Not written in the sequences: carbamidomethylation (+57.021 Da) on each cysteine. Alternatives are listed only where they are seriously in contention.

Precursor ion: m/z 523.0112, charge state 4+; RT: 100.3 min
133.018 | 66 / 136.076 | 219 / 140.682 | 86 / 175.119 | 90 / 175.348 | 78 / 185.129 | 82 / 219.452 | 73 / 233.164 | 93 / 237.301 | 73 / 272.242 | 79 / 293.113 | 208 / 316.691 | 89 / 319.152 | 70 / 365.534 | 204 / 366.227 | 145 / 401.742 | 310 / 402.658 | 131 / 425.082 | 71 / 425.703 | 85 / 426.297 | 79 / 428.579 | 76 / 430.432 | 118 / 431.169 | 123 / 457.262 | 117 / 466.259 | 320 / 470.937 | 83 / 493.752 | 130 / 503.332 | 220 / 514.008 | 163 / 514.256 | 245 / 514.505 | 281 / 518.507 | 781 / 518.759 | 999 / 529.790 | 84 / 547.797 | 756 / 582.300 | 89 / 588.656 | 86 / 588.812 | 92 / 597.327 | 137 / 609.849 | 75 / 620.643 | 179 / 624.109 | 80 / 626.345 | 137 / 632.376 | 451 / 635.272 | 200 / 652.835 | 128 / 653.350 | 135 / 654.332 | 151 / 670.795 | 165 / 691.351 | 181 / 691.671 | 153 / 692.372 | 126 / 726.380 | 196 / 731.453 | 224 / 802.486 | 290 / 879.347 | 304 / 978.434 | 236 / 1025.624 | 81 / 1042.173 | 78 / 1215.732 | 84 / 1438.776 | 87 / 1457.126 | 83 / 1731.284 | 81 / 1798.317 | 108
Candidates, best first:
#1 QTDHK(+100.02)EGVYEAVESLKR (confidence 99%)
PTMs: succinylation on K5
Chemical formula: C89H141N25O33
Mass error: +1.6 ppm
Share of listed intensity explained: 62%
Bond coverage: 11 of 16
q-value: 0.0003
Species: Saccharomyces cerevisiae
Stretches of unproven order: H4-G7, S14-K16
Assigned peaks:
136.076  immonium Y
175.119  y1
293.113  internal-YE
316.691  y5++
365.534  y9+++
366.227  y6++
401.742  y7++
457.262  y8-H2O++
466.259  y8++
503.332  y4
518.507  prec-H2O++++
518.759  prec-NH3++++
547.797  y9++
582.300  y14+++
588.812  y10-NH3++
597.327  y10++
620.643  y15+++
632.376  y5
635.272  b10-H2O++
654.332  y16+++
670.795  b11-H2O++
731.453  y6
802.486  y7
879.347  b7-NH3
978.434  b8-NH3

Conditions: The sample comes from Saccharomyces cerevisiae. Conditions of this sample: material: mitochondria (mitoplasts); genotype: wild type; extract: anti-succinyllysine enrichment. Protein cleavage by trypsin. Spectra were acquired by HCD fragmentation; the instrument was LTQ Orbitrap Elite.